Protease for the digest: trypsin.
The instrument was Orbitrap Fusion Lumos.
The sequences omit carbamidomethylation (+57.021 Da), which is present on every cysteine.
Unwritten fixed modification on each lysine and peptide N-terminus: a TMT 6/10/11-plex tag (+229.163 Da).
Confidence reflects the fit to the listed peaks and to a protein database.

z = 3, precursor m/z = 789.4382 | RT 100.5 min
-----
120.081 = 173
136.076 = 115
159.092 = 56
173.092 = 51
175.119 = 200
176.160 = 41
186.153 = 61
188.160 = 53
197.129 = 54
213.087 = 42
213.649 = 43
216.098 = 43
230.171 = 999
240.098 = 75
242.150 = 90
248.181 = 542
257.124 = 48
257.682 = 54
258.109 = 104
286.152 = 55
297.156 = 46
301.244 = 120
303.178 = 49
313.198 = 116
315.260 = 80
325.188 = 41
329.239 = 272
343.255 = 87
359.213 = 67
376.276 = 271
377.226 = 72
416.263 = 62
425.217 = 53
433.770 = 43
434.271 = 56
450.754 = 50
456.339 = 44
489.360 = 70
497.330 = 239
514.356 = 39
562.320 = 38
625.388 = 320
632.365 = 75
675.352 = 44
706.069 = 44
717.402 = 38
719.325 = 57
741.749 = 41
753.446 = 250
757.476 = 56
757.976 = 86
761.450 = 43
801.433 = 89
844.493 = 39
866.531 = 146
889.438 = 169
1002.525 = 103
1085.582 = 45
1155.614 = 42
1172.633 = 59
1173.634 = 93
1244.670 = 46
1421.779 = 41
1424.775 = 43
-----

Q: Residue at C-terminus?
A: R = arginine.

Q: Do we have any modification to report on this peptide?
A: None to report.

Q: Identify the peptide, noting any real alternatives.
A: VPAQQLQEAGILSQEELQR (prob. 0.99)

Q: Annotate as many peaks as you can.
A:
175.12 y1
230.17 intact tag
240.10 internal-EAG-H2O
242.15 internal-AGI
258.11 internal-EAG
286.15 y2-NH3
297.16 internal-PAQ
301.24 a1
303.18 y2
329.24 b1
416.26 y3
425.22 internal-PAQQ
497.33 b3
625.39 b4
753.45 b5
866.53 b6
889.44 y7
1002.53 y8
1172.63 y10